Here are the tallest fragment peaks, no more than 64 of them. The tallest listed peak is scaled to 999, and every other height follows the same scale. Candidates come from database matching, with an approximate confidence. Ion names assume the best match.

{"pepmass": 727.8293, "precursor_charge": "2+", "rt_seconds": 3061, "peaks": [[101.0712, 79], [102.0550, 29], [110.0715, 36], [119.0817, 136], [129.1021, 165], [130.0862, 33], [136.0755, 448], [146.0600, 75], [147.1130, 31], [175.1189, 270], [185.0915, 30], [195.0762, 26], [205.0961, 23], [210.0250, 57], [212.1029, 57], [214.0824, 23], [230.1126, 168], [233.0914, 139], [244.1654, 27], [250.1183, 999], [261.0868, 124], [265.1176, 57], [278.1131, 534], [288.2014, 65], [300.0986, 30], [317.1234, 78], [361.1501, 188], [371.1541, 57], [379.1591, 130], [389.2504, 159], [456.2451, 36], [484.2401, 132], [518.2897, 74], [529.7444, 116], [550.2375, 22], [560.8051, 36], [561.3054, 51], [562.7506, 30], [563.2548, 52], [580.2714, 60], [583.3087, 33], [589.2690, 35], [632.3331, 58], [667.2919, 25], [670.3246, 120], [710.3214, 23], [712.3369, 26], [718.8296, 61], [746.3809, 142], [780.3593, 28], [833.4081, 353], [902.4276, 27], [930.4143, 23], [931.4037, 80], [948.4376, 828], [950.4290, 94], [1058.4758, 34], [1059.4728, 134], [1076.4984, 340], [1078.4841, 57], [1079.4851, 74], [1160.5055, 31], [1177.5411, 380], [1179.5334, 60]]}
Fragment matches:
250.1183 → a2+
948.4376 → y8+
278.1131 → b2+
136.0755 → Imm-Y
1177.5411 → y10+
833.4081 → y7+
1076.4984 → y9+
175.1189 → y1+
361.1501 → b3-H2O+
230.1126 → TQ internal
389.2504 → y3+
746.3809 → y6+
1059.4728 → y9-NH3+
379.1591 → b3+
261.0868 → b2-NH3+
529.7444 → y9-H2O++
931.4037 → y8-NH3+
101.0712 → Imm-Q
518.2897 → y4+
288.2014 → y2+
718.8296 → precursor-H2O++
580.2714 → y10-H2O++
632.3331 → y5+
265.1176 → YT internal
212.1029 → TQ-H2O internal
589.2690 → y10++
1058.4758 → y9-H2O+
1160.5055 → y10-NH3+
102.0550 → Imm-E
930.4143 → y8-H2O+
Peptide call: NYTQN[Deamidated]SNNETLR - firm
Molecular formula: C58H91N19O25; Precursor error: +0.5 ppm; Explained intensity: 76%; From protein: SRSF protein kinase 1 (SRPK1, Q96SB4); Location: 364-375; Residues the ladder does not order: N1-Y2

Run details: The sample was sourced from Homo sapiens. Experimental condition: strain: primary erythroid progenitor (CFU-E) cells; material: whole cell lysate; clinical group: healthy donor; treatment: unstimulated, growth factor deprived; method: label-free LC-MS/MS, Q Exactive. Acquired with HCD fragmentation.